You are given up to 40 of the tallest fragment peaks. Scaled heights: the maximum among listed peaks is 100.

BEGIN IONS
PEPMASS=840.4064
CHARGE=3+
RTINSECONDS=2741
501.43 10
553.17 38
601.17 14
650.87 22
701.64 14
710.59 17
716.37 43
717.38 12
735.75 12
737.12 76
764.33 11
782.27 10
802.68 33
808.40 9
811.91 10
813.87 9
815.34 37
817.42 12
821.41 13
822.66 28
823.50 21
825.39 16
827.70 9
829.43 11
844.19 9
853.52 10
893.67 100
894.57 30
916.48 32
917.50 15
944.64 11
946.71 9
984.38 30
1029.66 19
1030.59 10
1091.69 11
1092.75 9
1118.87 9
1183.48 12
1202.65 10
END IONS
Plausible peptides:
1) TGVEM[Oxidation]EALTAVTVTALTVYDMC[Carbamidomethyl]K, fairly confident, 90%
Calculated monoisotopic mass: 2518.2005 Da | Error: -1.2 ppm | Intensity explained: 64% | Bond coverage: 7 of 22 | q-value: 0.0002 | From protein: Cyclic pyranopterin monophosphate synthase 3 (moaC3, P9WJR5) | Protein positions: 112-134 | Precursor neutral mass: 2518.197 Da | Order not fixed by the main ion series: T1-A7, L8-T14, D20-K23
Ions assigned: 553.17 = y(4), 650.87 = y(11)²⁺ or b(13)-H2O²⁺, 701.64 = y(12)²⁺ or b(14)-H2O²⁺, 710.59 = b(14)²⁺, 716.37 = y(5), 717.38 = y(5) 13C, 737.12 = b(15)-H2O²⁺, 802.68 = b(16)²⁺, 815.34 = y(6), 829.43 = b(8)-H2O, 844.19 = b(17)-H2O²⁺, 893.67 = y(16)²⁺, 916.48 = y(7), 917.50 = y(7) 13C, 984.38 = b(19)²⁺, 1029.66 = y(8), 1030.59 = y(8) 13C

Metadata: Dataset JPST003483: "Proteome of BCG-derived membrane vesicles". The specimen is from Mycobacterium tuberculosis variant bovis BCG. The proteomes of membrane vesicles (extracellular vesicles) from Mycobacterium bovis BCG were compared between two culture conditions: static culture in Sauton's medium, used for vaccine production, and planktonic culture in Mueller-Hinton II broth. Two samples came from each condition. The sample: strain: BCG; material: membrane vesicles; extract: SDS-PAGE in-gel tryptic digest. Proteins were cut into peptides with trypsin. The measurements were made on LTQ Orbitrap Velos Pro. Expect fragment mass errors of up to 0.5 m/z.